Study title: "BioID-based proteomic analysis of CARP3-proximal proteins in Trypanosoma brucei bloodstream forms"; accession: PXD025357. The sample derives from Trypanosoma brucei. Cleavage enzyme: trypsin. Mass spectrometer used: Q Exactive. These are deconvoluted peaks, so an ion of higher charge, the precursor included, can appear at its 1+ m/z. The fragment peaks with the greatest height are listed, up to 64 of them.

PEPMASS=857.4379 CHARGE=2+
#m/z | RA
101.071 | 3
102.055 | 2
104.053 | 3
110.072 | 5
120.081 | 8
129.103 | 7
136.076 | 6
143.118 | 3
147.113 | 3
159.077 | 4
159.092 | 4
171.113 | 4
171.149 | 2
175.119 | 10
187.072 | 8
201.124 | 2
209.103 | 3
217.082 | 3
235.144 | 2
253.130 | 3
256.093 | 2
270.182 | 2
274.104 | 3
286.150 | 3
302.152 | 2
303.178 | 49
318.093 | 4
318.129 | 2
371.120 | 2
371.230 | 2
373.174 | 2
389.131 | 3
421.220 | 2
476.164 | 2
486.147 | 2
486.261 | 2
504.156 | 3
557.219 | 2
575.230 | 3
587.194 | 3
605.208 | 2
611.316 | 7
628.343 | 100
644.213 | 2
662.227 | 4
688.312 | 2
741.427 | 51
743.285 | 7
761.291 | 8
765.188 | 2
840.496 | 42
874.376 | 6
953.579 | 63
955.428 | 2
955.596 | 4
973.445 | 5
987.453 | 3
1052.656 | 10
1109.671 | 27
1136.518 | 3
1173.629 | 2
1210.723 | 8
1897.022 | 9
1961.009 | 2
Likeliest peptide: GESDDTGVLVIPLDQR [confident]
PTMs: none | Theoretical neutral mass: 1712.8581 Da | Error: +1.8 ppm | Share of listed intensity explained: 82% | Species: Trypanosoma brucei | Measured neutral mass: 1712.861 Da | Peptide ends: one end was not made by the enzyme
Fragment assignments:
m/z 628.34: y5
m/z 953.58: y8
m/z 741.43: y6
m/z 303.18: y2
m/z 840.50: y7
m/z 1109.67: y10
m/z 175.12: y1
m/z 1052.66: y9
m/z 761.29: b8
m/z 187.07: b2
m/z 1210.72: y11
m/z 743.29: b8-H2O
m/z 611.32: y5-NH3
m/z 874.38: b9
m/z 973.45: b10
m/z 318.09: internal-SDD
m/z 159.08: a2
m/z 662.23: b7
m/z 101.07: immonium Q
m/z 217.08: internal-ES
m/z 274.10: b3
m/z 587.19: b6-H2O
m/z 389.13: b4
m/z 286.15: y2-NH3
m/z 504.16: b5
m/z 102.06: immonium E
m/z 256.09: b3-H2O
m/z 371.12: b4-H2O
m/z 476.16: a5
m/z 373.17: internal-DTGV
m/z 605.21: b6
m/z 486.15: b5-H2O
m/z 644.21: b7-H2O
m/z 270.18: internal-GVL
m/z 371.23: internal-TGVL